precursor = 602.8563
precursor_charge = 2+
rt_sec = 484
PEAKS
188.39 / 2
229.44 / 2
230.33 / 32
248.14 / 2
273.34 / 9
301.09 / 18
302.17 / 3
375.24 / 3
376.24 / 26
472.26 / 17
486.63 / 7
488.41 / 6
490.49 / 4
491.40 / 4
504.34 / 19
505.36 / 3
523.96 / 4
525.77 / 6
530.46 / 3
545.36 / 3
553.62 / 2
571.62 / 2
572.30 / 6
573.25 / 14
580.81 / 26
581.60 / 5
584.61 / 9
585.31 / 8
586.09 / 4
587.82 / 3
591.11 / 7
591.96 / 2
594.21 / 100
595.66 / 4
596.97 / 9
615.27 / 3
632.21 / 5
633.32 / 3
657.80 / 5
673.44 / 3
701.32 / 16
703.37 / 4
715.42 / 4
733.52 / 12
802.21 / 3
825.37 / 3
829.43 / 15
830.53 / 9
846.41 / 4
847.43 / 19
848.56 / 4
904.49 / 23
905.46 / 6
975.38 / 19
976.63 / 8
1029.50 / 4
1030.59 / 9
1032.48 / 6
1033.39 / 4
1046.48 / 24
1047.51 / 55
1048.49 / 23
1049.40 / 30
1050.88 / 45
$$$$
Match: (tmt)-AGNTQQK(tmt) (0.99)
Molecular formula: C45[13C]8H91N13[15N]2O16; Error: +0.3 ppm; Intensity explained: 43%; Source protein: Abscission/NoCut checkpoint regulator (Zfyve19, Q9DAZ9); Position in protein: 42-48; Organism: Mus musculus; Neutral mass: 1203.698 Da
Fragment matches: 376.24: y1; 504.34: y2; 733.52: y4; 847.43: y5; 904.49: y6; 301.09: b1; 472.26: b3; 573.25: b4; 701.32: b5; 829.43: b6; 615.27: y3-17; 715.42: y4-18; 273.34: a1; 594.21: prec-18(2+); 505.36: y2 iso1; 830.53: b6 iso1; 848.56: y5 iso1; 905.46: y6 iso1

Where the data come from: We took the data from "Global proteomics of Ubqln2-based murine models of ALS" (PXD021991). The study covers Homo sapiens and Mus musculus. Recorded for this sample: material: hippocampus; tmt channels: Ubqln2 knockout and wild type littermates mixed; method: TMT10-plex SPS-MS3, Orbitrap Fusion; fraction: 4. Peptides were generated by digestion with trypsin. The technique used to fragment the peptides was CID. Expect fragment mass errors of up to 0.5 m/z.